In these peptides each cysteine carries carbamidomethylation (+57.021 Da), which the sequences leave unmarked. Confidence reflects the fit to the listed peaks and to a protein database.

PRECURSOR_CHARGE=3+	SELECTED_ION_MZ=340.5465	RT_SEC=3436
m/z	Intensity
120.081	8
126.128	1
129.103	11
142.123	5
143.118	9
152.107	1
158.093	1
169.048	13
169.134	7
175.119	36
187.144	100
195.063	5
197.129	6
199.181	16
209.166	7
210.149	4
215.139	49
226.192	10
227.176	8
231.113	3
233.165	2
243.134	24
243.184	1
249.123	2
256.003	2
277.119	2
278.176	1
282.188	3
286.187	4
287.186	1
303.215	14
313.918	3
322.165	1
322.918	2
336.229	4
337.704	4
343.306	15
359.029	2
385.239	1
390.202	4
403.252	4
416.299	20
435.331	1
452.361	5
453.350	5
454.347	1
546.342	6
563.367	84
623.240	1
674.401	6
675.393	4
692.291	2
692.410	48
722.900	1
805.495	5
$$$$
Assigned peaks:
175.119 → y(1) +R
303.215 → y(2) +K
416.299 → y(3) +L
563.367 → y(4) +F
282.188 → y(4)++
692.410 → y(5) +E
805.495 → y(6) +L
403.252 → y(6)++
215.139 → b(2) +TL
158.093 → y(1)-NH3
286.187 → y(2)-NH3
546.342 → y(4)-NH3
674.401 → y(5)-H2O
337.704 → y(5)-H2O++
197.129 → b(2)-H2O
187.144 → a(2)
199.181 → int(LL-CO)
227.176 → int(LL)
243.134 → int(LE)
249.123 → int(EF-CO)
277.119 → int(EF)
390.202 → int(LEF)
120.081 → immonium F
Interpretation: TLLEFLKR
Assignment confidence: high, 99%
Competing matches: none
Elemental formula: C48H82N12O12
Calculated mass: 1018.6175 Da
Intensity explained: 77%
Bonds covered: 6 of 7
Measured neutral mass: 1018.618 Da

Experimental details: Sample: Homo sapiens. Protease used: trypsin. Fragmentation | HCD.